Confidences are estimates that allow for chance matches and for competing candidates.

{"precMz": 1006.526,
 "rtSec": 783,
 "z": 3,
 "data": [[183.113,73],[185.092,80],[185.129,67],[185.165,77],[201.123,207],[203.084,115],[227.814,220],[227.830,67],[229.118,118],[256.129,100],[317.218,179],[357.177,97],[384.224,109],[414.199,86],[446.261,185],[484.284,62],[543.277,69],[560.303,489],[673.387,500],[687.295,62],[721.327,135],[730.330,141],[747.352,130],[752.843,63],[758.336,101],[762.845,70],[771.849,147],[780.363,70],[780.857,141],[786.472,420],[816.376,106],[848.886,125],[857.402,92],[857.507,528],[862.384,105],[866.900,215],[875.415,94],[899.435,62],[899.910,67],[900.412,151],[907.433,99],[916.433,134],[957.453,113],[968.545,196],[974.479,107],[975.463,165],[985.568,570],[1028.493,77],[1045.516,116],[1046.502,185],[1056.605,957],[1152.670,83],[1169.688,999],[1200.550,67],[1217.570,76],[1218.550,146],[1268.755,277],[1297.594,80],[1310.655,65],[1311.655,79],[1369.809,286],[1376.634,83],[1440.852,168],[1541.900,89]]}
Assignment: EVSSKTNDIAGDGTTTATVLAQAILNEGIK (confidence 0.98)
Theoretical neutral mass: 3016.5564 Da
Explained intensity: 73%
Backbone bonds with an ion: 17 of 29
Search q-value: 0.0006
Fragment assignments: 185.129 = int. IA, 201.123 = a2, 229.118 = b2, 317.218 = y3, 357.177 = int. LNE, 384.224 = int. LAQA, 414.199 = int. NDIA, 446.261 = y4, 484.284 = y9-H2O++, 543.277 = y5-NH3, 560.303 = y5, 673.387 = y6, 730.330 = b15-NH3++, 780.363 = b16-H2O++, 780.857 = b16-NH3++, 786.472 = y7, 816.376 = b17-NH3++, 857.507 = y8, 866.900 = b18-NH3++, 875.415 = b18++, 916.433 = b19-NH3++, 957.453 = b9-NH3, 968.545 = y9-NH3, 974.479 = b9, 985.568 = y9, 1028.493 = b10-NH3, 1045.516 = b10, 1056.605 = y10, 1152.670 = y11-NH3, 1169.688 = y11, 1217.570 = b12, 1268.755 = y12, 1369.809 = y13, 1440.852 = y14, 1541.900 = y15

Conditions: Digestion was done with trypsin. Which instrument? Orbitrap Exploris 240.